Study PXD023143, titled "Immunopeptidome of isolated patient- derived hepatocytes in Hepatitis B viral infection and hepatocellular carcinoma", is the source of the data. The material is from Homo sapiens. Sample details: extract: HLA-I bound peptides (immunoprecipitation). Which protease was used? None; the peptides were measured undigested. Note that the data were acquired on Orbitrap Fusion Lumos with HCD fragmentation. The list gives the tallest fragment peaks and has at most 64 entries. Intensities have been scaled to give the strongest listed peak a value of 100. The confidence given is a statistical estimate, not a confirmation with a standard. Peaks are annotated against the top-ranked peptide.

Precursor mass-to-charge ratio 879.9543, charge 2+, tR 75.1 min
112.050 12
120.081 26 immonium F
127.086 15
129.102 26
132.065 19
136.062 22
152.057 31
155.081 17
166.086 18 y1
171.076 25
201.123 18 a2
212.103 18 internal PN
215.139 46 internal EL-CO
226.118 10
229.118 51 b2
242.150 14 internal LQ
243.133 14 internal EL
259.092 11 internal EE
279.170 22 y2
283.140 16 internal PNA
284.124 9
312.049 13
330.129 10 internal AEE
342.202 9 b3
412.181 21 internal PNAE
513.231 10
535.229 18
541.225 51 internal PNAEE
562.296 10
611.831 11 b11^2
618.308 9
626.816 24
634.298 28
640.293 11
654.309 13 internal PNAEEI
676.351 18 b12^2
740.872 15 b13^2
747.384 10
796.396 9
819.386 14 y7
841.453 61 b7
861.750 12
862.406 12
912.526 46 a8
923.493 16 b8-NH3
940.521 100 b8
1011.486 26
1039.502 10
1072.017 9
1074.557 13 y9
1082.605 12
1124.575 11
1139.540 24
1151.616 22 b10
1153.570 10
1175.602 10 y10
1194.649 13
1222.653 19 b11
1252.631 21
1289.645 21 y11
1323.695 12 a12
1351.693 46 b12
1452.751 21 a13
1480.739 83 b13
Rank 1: VELQNTRVPNAEEIF
Conf.: confident, 99%
Modified residues: none; Calculated mass: 1757.8948 Da; Mass error: -0.4 ppm; Matched intensity: 64%; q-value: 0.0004; Neutral mass: 1757.894 Da; Residues whose order the peaks leave open: V1-E2, P9-N10